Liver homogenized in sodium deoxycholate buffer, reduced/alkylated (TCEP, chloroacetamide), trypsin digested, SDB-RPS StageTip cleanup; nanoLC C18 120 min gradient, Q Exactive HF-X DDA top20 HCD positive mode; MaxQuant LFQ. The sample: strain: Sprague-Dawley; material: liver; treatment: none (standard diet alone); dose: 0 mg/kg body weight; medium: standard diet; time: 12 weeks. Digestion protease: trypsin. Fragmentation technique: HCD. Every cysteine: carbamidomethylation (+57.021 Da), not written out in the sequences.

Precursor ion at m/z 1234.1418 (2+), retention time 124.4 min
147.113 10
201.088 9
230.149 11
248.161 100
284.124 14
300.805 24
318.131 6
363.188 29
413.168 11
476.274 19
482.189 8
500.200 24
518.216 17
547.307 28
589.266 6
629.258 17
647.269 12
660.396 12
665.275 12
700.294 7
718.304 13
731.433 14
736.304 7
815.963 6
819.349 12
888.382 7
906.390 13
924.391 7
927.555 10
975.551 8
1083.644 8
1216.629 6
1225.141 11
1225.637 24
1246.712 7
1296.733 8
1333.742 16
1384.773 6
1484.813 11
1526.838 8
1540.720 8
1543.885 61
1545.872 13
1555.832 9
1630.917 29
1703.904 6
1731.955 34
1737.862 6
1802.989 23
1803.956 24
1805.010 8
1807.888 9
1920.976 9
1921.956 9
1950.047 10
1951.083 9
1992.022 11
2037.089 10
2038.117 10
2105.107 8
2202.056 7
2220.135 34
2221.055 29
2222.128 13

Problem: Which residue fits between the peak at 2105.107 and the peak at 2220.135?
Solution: Observed difference: 115.028. Matching residue: aspartate (D). Residue mass: 115.027.

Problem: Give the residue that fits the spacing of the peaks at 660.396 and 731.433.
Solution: The gap comes to 71.037. The residue that fits is alanine (A), residue mass 71.037.

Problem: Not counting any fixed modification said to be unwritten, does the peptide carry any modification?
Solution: Modifications to report: none.

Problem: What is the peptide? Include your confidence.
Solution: EATESFATSPLSYRPVAIALDTK
Confidence in the match: 0.99
Other contenders: none

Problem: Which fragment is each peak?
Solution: 147.11 y1, 201.09 b2, 230.15 y2-H2O, 248.16 y2, 284.12 b3-H2O, 318.13 internal-TES, 363.19 y3, 413.17 b4-H2O, 476.27 y4, 500.20 b5-H2O, 518.22 b5, 547.31 y5, 647.27 b6-H2O, 660.40 y6, 665.28 b6, 718.30 b7-H2O, 731.43 y7, 736.30 b7, 815.96 y15^2, 819.35 b8-H2O, 906.39 b9-H2O, 924.39 b9, 927.56 y9, 975.55 y18^2, 1083.64 y10, 1225.14 parent-H2O^2, 1225.64 parent-NH3^2, 1246.71 y11, 1333.74 y12, 1526.84 y14-NH3, 1540.72 b14, 1543.89 y14, 1630.92 y15, 1731.96 y16, 1802.99 y17, 1807.89 b17, 1920.98 b18, 1950.05 y18, 1992.02 b19, 2037.09 y19, 2105.11 b20, 2220.14 b21